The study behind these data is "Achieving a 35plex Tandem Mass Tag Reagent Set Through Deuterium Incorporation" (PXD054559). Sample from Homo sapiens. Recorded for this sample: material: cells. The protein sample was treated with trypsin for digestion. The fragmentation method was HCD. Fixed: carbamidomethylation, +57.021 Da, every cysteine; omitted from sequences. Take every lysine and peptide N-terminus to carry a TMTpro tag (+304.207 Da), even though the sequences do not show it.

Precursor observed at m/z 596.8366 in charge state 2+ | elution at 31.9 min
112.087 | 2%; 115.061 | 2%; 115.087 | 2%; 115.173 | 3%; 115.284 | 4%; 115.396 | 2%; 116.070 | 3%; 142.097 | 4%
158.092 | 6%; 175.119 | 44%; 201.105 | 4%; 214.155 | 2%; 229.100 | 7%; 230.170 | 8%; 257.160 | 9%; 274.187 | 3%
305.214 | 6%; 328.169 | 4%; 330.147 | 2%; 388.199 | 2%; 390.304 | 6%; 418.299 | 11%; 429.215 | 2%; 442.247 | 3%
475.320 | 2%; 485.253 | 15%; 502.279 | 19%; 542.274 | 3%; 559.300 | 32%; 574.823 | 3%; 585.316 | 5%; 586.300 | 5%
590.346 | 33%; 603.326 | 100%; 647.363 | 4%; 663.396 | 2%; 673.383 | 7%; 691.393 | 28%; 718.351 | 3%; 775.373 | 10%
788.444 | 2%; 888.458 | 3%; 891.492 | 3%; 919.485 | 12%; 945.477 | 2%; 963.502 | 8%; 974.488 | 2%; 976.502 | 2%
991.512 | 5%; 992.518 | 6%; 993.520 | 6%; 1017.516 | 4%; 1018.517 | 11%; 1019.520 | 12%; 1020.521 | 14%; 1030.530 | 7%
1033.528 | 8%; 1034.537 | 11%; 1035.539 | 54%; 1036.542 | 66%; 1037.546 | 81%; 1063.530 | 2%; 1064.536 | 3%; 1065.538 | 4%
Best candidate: IGDTPMVR 0.99
PTMs: only the fixed ones; Explained intensity: 47%; Bond coverage: 7 of 7; Organism: Homo sapiens; Neutral mass: 1191.659 Da
Fragment annotation: 112.09: immonium R-NH3 | 158.09: y_1-NH3 | 175.12: y_1 | 201.11: int. PM-CO | 229.10: int. PM | 257.16: y_2-NH3 | 274.19: y_2 | 305.21: whole tag | 328.17: int. PMV | 330.15: int. TPM | 390.30: a_1 | 418.30: b_1 | 429.22: int. TPMV | 475.32: b_2 | 485.25: y_4-NH3 | 502.28: y_4 | 585.32: y_5-H2O | 586.30: y_5-NH3 | 590.35: b_3 | 603.33: y_5 | 663.40: a_4 | 673.38: b_4-H2O | 691.39: b_4 | 718.35: y_6 | 775.37: y_7 | 788.44: b_5 | 891.49: a_6 | 919.49: b_6